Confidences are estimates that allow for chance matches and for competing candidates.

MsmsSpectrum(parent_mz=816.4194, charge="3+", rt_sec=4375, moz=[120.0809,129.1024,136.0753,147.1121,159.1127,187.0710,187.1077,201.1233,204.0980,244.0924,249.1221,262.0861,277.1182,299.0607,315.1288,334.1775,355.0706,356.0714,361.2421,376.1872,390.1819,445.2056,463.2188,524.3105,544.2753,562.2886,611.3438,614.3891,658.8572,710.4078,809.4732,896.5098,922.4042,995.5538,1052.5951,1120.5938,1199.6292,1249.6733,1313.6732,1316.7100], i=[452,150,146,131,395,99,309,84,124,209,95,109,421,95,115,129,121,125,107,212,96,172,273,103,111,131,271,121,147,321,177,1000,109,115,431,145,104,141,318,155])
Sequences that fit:
1) SVFEVASSDLVNM[+15.9949]GVSVVSYTIK (prob. 99%)
Formula: C108H175N25O37S | Intensity explained: 78% | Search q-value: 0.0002 | Protein: Flotillin-1 (Flo-1, A0A2B4SGY9) | Protein's organism: Stylophora pistillata
Peaks accounted for: y8 (896.5098); immonium F (120.0809); y10 (1052.5951); int(FE) (277.1182); a2 (159.1127); y6 (710.4078); y12 (1313.6732); b2 (187.1077); b4 (463.2188); y5 (611.3438); int(VFE) (376.1872); y7 (809.4732); b4-H2O (445.2056); y1-H2O (129.1024); immonium Y (136.0753); y12-CH4SO (1249.6733); b5 (562.2886); y1 (147.1121); b3 (334.1775); b5-H2O (544.2753); int(NM[+15.9949]) (262.0861); b9 (922.4042); y3 (361.2421); y11 (1199.6292); y4 (524.3105); int(FE-CO) (249.1221)

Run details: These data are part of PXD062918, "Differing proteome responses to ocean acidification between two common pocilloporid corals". Organism of origin: Stylophora pistillata. The sample: material: whole body tissue; treatment: seawater pCO2 ~940 ppm; time: 62 days; medium: seawater at 28 C; method: Q Exactive HF, label-free. Enzymatic digestion was performed using trypsin. How were the ions fragmented? By HCD.